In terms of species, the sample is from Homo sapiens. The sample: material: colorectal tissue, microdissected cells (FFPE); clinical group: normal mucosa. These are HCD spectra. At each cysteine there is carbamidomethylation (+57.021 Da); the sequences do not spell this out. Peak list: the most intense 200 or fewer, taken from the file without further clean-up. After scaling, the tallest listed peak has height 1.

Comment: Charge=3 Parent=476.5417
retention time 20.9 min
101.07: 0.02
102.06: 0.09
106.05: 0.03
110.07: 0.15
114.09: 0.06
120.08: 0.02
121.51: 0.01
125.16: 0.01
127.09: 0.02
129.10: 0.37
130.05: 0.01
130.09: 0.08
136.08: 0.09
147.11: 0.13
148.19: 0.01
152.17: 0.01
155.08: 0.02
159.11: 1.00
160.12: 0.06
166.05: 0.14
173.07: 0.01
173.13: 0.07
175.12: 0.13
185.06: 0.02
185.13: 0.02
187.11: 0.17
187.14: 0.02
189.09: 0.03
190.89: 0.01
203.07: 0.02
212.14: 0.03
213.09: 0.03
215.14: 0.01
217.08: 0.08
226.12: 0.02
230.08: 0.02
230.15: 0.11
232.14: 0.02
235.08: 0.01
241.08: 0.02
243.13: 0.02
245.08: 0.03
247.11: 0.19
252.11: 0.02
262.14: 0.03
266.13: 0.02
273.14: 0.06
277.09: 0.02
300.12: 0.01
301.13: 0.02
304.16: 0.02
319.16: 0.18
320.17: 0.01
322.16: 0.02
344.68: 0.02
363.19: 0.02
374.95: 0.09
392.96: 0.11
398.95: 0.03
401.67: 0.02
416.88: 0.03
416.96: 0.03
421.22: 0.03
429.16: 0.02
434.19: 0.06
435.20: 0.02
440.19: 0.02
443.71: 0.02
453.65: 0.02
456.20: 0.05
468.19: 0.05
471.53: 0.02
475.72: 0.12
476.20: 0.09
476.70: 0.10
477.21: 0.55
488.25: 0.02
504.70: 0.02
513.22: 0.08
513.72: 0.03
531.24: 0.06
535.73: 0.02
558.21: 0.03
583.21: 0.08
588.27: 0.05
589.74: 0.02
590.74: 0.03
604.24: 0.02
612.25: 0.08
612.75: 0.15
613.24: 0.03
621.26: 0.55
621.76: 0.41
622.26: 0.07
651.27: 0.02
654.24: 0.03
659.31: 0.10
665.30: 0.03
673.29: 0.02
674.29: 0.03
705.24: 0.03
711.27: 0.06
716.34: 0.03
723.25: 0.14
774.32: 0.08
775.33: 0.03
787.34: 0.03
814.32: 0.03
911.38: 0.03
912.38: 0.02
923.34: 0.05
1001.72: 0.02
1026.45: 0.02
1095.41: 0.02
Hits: {"SVSENHDAGPDGDK": 0.99}
Molecular formula: C56H86N18O26 | Monoisotopic mass: 1426.5961 Da | Mass error: +5.0 ppm | Share of listed intensity explained: 57% | Backbone bonds with an ion: 11 of 13 | Protein's organism: Homo sapiens
Ion assignments:
* 147.11 = y1
* 262.14 = y2
* 319.16 = y3
* 434.19 = y4
* 531.24 = y5
* 266.13 = y5++
* 588.27 = y6
* 659.31 = y7
* 774.32 = y8
* 911.38 = y9
* 456.20 = y9++
* 513.22 = y10++
* 621.26 = y12++
* 187.11 = b2
* 129.10 = y1-H2O
* 130.09 = y1-NH3
* 504.70 = y10-NH3++
* 612.25 = y12-H2O++
* 612.75 = y12-NH3++
* 440.19 = b9-H2O++
* 159.11 = a2
* 127.09 = GP-CO internal
* 155.08 = GP internal
* 189.09 = SE-CO internal
* 213.09 = PD internal
* 217.08 = SE internal
* 226.12 = AGP internal
* 252.11 = NH internal
* 468.19 = SENH internal
* 102.06 = imm. E
* 110.07 = imm. H
* 160.12 = a2 isotope
* 320.17 = y3 isotope
* 513.72 = y10++ isotope
* 613.24 = y12-NH3++ isotope
* 621.76 = y12++ isotope
* 622.26 = y12++ 2nd isotope
* 775.33 = y8 isotope
* 912.38 = y9 isotope